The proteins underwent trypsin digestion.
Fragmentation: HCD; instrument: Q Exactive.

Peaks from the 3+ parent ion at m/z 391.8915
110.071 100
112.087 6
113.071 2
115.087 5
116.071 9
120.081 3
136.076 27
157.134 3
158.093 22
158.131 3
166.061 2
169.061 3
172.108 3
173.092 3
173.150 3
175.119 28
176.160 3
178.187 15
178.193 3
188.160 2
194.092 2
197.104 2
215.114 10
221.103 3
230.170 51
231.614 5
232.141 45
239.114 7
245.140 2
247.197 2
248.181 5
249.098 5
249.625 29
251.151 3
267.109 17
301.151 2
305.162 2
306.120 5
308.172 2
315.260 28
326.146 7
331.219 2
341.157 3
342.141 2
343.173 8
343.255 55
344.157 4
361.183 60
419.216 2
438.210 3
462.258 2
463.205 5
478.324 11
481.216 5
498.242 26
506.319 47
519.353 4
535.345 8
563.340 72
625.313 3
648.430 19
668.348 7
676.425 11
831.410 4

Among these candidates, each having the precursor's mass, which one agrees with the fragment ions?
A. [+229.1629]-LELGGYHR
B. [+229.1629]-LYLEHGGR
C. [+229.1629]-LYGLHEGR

Selected: C, [+229.1629]-LYGLHEGR. Looking at matched b and y ions, we get 3 for A, 6 for B and 11 for C.

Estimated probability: 99%
Fragment ions:
110.071 → imm(H)
112.087 → imm(R-17)
136.076 → imm(Y)
158.093 → y1-17
175.119 → y1
215.114 → y2-17
230.170 → whole tag
232.141 → y2
239.114 → HE-28 internal
249.098 → HE-18 internal
249.625 → y4^2+
251.151 → LH internal
267.109 → HE internal
308.172 → GLH internal
315.260 → a1
343.173 → y3-18
343.255 → b1
344.157 → y3-17
361.183 → y3
478.324 → a2
481.216 → y4-17
498.242 → y4
506.319 → b2
535.345 → a3
563.340 → b3
648.430 → a4
668.348 → y6
676.425 → b4
831.410 → y7